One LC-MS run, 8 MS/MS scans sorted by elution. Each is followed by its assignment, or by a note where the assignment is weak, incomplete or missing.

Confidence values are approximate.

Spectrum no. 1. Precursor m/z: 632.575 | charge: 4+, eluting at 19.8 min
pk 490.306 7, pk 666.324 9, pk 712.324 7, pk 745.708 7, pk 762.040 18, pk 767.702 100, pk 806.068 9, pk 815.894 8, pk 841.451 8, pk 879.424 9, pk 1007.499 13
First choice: IISSIEQKEESRGNDDHVTTIR, low, 60%
Marked peaks: 490.306 y4 | 841.451 y7 | 1007.499 y17 2+ | 767.702 y20 3+

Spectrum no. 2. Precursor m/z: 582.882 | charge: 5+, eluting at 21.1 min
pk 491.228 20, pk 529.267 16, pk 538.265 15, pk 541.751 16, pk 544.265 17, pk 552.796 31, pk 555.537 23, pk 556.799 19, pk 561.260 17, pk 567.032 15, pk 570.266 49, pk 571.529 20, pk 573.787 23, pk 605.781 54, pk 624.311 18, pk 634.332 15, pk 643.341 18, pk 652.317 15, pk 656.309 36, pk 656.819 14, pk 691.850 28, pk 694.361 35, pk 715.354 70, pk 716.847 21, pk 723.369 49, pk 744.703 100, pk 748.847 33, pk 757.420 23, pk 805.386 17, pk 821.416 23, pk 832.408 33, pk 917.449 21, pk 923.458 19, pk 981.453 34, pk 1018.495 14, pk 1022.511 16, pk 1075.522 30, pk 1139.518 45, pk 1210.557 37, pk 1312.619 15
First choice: SQAETGEIKGHYLNATAGTC(cam)EEM(ox)IKR, low, 45% or SQAETGEIKGHYLNATAGTC(cam)EEM(ox)LKR, low, 45%
Mass alone cannot separate the I and L versions.
Marked peaks (top candidate): 821.416 y6 | 981.453 y7 | 491.228 y7 2+ | 541.751 y8 2+ | 1139.518 y9 | 570.266 y9 2+ | 1210.557 y10 | 605.781 y10 2+ | 656.309 y11 2+ | 748.847 y13 2+ | 805.386 y14 2+ | 832.408 y22 3+ | 1312.619 y23 2+ | 757.420 y6-CH4SO | 917.449 y7-CH4SO | 1018.495 y8-CH4SO | 1075.522 y9-CH4SO | 538.265 y9-CH4SO 2+ | 716.847 y13-CH4SO 2+ | 561.260 b11-NH3 2+

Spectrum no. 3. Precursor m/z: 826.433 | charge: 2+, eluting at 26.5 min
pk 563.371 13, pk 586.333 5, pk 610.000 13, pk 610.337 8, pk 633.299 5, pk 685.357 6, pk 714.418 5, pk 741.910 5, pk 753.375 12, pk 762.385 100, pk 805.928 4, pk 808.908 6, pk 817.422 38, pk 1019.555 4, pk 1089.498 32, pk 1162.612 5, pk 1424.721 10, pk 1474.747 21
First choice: ARFEELNNDLFRK, high, 90%
Marked peaks: 563.371 y4 | 1019.555 y8 | 1424.721 y11 | 633.299 b5 | 1089.498 b9 | 753.375 b12 2+ | 817.422 prec-H2O 2+

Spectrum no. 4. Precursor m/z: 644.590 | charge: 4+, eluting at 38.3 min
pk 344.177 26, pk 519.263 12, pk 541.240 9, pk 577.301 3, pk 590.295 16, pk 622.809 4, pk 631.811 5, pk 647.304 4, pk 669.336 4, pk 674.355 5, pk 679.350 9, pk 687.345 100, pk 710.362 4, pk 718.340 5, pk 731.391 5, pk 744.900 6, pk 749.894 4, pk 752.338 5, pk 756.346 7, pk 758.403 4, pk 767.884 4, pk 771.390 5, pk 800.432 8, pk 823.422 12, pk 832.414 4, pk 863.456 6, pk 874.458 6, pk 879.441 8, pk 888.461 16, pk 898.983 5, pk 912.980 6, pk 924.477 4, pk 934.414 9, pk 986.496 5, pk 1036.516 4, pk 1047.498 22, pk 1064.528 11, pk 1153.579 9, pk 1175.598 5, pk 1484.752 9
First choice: KYPEEASELKSIITGELPAGWEK, very high, 99%
Marked peaks: 519.263 y4 | 590.295 y5 | 687.345 y6 | 344.177 y6 2+ | 800.432 y7 | 986.496 y9 | 647.304 b5 | 718.340 b6 | 934.414 b8 | 1047.498 b9 | 1175.598 b10 | 631.811 b11 2+ | 744.900 b13 2+ | 888.461 b16 2+ | 669.336 y6-H2O | 622.809 b11-H2O 2+ | 679.350 b12-H2O 2+ | 879.441 b16-H2O 2+ | 541.240 int(PAGWE)

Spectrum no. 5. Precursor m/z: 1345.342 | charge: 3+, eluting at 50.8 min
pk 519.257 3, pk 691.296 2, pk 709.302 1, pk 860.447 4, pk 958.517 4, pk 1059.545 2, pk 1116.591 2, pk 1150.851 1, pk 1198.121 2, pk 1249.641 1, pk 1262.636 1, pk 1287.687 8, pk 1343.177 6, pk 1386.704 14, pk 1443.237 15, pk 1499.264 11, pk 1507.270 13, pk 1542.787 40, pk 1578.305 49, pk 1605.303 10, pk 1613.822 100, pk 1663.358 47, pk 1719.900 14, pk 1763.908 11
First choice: YTDESLVAAAQLSYQYISDRFLPDKAIDLIDEAGSR, high, 90%
Marked peaks: 519.257 y5 | 860.447 y8 | 1287.687 y12 | 958.517 y17 2+ | 1059.545 y19 2+ | 1343.177 y23 2+ | 1386.704 y24 2+ | 1443.237 y25 2+ | 1507.270 y26 2+ | 1542.787 y27 2+ | 1578.305 y28 2+ | 1613.822 y29 2+ | 1663.358 y30 2+ | 1719.900 y31 2+ | 709.302 b6 | 1262.636 b12 | 1605.303 y29-NH3 2+ | 691.296 b6-H2O

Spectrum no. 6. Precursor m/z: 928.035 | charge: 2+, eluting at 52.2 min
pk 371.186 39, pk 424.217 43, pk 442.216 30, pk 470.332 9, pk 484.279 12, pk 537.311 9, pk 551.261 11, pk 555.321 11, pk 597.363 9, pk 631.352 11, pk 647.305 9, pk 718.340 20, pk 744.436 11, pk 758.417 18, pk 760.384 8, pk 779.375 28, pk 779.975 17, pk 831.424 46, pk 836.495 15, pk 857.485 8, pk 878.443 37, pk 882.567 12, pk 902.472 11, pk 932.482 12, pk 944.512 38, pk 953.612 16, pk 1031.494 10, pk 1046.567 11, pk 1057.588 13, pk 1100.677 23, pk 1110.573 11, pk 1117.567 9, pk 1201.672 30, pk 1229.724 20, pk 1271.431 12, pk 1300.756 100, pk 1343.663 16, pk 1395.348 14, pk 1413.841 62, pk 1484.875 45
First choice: EQLAIAEFADALLIIPK, very high, 99%
Marked peaks: 470.332 y4 | 882.567 y8 | 953.612 y9 | 1100.677 y10 | 1229.724 y11 | 1300.756 y12 | 1413.841 y13 | 1484.875 y14 | 371.186 b3 | 555.321 b5 | 902.472 b8 | 424.217 b4-H2O | 537.311 b5-H2O

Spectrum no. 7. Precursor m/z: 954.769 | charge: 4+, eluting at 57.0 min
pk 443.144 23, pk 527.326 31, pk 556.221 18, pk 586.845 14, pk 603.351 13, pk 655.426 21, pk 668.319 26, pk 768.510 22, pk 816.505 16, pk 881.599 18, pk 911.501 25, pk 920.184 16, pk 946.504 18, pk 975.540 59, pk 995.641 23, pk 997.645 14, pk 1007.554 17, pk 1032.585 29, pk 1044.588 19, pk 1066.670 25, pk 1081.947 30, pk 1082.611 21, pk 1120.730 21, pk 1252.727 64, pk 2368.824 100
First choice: QSDEIILFIDEVHTLIGAGAAEGAIDAANILKPALAR, high, 90%
Marked peaks: 527.326 y5 | 655.426 y6 | 768.510 y7 | 881.599 y8 | 995.641 y9 | 1066.670 y10 | 1252.727 y12 | 911.501 y19 2+ | 975.540 y21 2+ | 1081.947 y32 3+ | 946.504 b8 | 443.144 b4-NH3 | 556.221 b5-NH3 | 668.319 b6-H2O

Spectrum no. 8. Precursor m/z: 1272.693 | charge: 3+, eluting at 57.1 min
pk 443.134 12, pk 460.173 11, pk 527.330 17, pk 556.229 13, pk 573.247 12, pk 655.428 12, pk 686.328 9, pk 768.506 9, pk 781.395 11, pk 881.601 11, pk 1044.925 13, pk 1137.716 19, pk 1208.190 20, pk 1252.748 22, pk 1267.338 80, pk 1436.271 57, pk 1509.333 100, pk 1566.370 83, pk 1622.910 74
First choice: QSDEIILFIDEVHTLIGAGAAEGAIDAANILKPALAR, high, 90%
Marked peaks: 527.330 y5 | 655.428 y6 | 768.506 y7 | 881.601 y8 | 1137.716 y11 | 1252.748 y12 | 1622.910 y16 | 1509.333 y30 2+ | 460.173 b4 | 573.247 b5 | 686.328 b6 | 443.134 b4-NH3 | 556.229 b5-NH3 | 781.395 b7-H2O

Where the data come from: The sample derives from Arabidopsis thaliana. Recorded for this sample: material: rosette leaf, StrepTactin affinity eluate. Digest: trypsin. Data acquired on Q Exactive.